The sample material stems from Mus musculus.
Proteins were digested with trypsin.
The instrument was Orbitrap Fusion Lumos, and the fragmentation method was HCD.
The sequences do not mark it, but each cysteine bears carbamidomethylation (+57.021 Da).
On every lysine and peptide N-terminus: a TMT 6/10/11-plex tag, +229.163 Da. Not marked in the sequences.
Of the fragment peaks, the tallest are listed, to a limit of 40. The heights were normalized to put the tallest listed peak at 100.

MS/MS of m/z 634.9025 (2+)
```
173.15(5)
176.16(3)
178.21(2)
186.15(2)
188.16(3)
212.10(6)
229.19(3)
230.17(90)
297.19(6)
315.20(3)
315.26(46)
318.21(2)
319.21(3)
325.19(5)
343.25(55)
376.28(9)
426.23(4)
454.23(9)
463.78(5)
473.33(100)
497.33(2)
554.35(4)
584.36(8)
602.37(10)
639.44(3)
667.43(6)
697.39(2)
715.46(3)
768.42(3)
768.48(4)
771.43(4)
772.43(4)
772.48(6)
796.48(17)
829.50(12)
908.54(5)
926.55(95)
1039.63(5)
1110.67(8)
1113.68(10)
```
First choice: LPGGLEPK (confidence 99%)
Elemental formula: C53[13C]8H103N11[15N]2O15
Bond coverage: 7 of 7
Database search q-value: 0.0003
Protein match: Insulin-like growth factor-binding protein 4 (Igfbp4, P47879)
Species: Mus musculus
Order not fixed by the main ion series: none
Interpreted peaks: {"376.28": "y1+", "473.33": "y2+", "602.37": "y3+", "715.46": "y4+", "772.48": "y5+", "829.50": "y6+", "926.55": "y7+", "463.78": "y7++", "343.25": "b1+", "497.33": "b3+", "554.35": "b4+", "667.43": "b5+", "796.48": "b6+", "584.36": "y3-H2O+", "908.54": "y7-H2O+", "315.26": "a1+", "639.44": "a5+", "768.48": "a6+", "212.10": "int PGG", "325.19": "int PGGL", "454.23": "int PGGLE", "230.17": "whole tag"}